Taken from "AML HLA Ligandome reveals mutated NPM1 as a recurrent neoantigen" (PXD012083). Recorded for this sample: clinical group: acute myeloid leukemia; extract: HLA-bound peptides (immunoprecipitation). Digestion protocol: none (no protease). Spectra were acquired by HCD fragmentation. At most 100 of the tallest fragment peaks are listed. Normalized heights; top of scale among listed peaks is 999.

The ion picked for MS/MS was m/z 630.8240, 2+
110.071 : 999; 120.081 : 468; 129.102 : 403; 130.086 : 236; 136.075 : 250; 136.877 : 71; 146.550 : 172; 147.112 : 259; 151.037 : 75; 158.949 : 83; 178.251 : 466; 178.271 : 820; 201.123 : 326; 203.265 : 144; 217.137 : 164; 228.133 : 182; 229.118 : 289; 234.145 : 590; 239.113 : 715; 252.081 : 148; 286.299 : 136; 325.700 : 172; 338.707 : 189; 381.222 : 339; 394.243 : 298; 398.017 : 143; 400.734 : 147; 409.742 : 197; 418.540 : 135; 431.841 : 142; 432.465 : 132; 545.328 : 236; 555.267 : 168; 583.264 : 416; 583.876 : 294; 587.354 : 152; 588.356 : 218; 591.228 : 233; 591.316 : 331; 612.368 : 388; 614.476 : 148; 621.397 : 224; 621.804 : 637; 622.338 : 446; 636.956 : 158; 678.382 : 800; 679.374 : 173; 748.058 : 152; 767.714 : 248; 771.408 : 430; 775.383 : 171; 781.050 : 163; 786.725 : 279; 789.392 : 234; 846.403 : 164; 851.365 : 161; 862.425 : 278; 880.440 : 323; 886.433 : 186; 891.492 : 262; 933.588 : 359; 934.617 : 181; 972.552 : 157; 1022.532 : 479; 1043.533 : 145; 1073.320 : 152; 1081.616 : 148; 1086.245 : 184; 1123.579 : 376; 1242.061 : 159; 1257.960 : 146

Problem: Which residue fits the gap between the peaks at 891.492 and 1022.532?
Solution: The gap amounts to 131.040; the matching residue is methionine (M) at residue mass 131.040.

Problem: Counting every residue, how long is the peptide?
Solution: The peptide is 11 residues long.

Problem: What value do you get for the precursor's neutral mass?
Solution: 1259.633 Da, from (m/z − 1.00728) × 2.

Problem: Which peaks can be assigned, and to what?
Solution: 147.112 = y1 +K | 234.145 = y2 +S | 678.382 = y6 | 891.492 = y8 +NV | 1022.532 = y9 +M | 1123.579 = y10 +T | 239.113 = b2 +HT | 583.264 = b5 +MNV | 880.440 = b8 +PSL | 129.102 = y1-H2O | 130.086 = y1-NH3 | 862.425 = b8-H2O | 555.267 = a5 | 110.071 = immonium H | 120.081 = immonium F

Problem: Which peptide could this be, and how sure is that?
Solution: HTMNVPSLFSK - very high

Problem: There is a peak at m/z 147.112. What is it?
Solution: The ion observed at m/z 147.112 is y1. It represents the last residue (K), charge 1+.

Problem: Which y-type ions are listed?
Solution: y1, y2, y6, y8, y9 and y10.

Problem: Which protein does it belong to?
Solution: Biogenesis of lysosome-related organelles complex 1 subunit 4 (BLOC1S4, Q9NUP1), residues 175 to 185.

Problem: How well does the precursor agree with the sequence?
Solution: m/z calculated: 630.8239. Resulting error: +0.2 ppm.